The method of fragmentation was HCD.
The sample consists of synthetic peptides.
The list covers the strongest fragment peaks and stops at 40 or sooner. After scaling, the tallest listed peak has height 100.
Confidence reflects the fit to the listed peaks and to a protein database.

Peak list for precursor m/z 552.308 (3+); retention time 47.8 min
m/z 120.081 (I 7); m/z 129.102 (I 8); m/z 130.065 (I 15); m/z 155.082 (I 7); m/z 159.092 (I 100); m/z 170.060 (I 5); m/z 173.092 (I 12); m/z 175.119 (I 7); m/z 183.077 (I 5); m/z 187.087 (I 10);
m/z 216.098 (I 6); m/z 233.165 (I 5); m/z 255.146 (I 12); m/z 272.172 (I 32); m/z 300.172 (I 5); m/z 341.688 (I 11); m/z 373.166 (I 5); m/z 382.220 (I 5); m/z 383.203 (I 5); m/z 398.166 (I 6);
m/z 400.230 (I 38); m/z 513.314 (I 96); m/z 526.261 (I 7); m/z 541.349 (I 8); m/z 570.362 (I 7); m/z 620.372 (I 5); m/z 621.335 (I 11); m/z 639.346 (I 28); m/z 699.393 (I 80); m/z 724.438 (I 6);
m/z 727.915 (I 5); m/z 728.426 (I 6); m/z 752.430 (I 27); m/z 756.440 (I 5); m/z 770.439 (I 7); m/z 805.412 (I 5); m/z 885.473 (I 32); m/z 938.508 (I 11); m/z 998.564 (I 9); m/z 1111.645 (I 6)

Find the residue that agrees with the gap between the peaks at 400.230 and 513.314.
The gap amounts to 113.084; the matching residue is leucine or isoleucine (L/I) at residue mass 113.084.

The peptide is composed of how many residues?
Its length is 13 residues.

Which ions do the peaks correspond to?
y1 = 175.12, y2 = 272.17, y3 = 400.23, y4 = 513.31, y5 = 699.39, y6 = 885.47, y7 = 998.56, y8 = 1111.65, y9^2 = 620.37, y11^2 = 727.92, b7 = 770.44, y2-NH3 = 255.15, y3-H2O = 382.22, y3-NH3 = 383.20, y5-NH3^2 = 341.69, b2-H2O = 183.08, b4-H2O = 398.17, b5-H2O = 526.26, b6-H2O = 639.35, b7-H2O = 752.43, b8-H2O = 938.51, a2 = 173.09, int. SQ = 216.10, int. LW = 300.17, int. WW = 373.17, int. KLLW = 541.35, immonium W = 159.09

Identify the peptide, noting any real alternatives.
1. EASQKLLWWLQPR, very strong

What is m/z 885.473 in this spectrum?
mz=885.473; ion=y6; description=the last 6 residues (WWLQPR), charge 1+